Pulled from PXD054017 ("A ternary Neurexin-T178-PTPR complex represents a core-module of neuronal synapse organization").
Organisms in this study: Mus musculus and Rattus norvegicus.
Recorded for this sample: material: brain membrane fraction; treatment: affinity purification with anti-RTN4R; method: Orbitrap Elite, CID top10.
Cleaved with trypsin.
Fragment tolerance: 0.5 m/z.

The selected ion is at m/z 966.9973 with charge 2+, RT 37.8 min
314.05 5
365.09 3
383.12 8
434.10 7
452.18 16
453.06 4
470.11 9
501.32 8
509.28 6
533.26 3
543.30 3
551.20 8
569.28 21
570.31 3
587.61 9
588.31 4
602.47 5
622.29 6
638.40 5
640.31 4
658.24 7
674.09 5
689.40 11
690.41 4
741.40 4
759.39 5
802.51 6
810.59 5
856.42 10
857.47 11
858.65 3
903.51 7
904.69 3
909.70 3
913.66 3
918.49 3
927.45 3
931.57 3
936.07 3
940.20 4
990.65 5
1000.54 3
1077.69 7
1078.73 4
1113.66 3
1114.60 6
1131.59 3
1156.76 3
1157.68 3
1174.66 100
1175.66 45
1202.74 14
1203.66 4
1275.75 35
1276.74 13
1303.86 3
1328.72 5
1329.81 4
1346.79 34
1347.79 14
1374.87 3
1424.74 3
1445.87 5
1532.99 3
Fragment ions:
ion	m/z
y4	501.32
y5	602.47
y6	689.40
y7	802.51
y8	903.51
y9	990.65
y10	1077.69
y11	1174.66
y11++	587.61
y12	1275.75
y12++	638.40
y13	1346.79
y14	1445.87
y15	1532.99
y16++	810.59
y18++	909.70
b3	314.05
b7	658.24
b8	759.39
b9	856.42
b12	1131.59
y13-H2O	1328.72
b4-H2O	383.12
b5-H2O	470.11
b6-H2O	569.28
b7-H2O	640.31
b8-H2O	741.40
b12-H2O	1113.66
b6-H2O M+1	570.31
y6 M+1	690.41
y8 M+1	904.69
y10 M+1	1078.73
y11 M+1	1175.66
y12 M+1	1276.74
y13 M+1	1347.79
Sequence: (+27.99)-SPTSSVATPSSTISTPTKR, probability 0.80; alternatively S(+27.99)PTSSVATPSSTISTPTKR, probability 0.05
The site of the modification is ambiguous.
Measured neutral mass: 1931.980 Da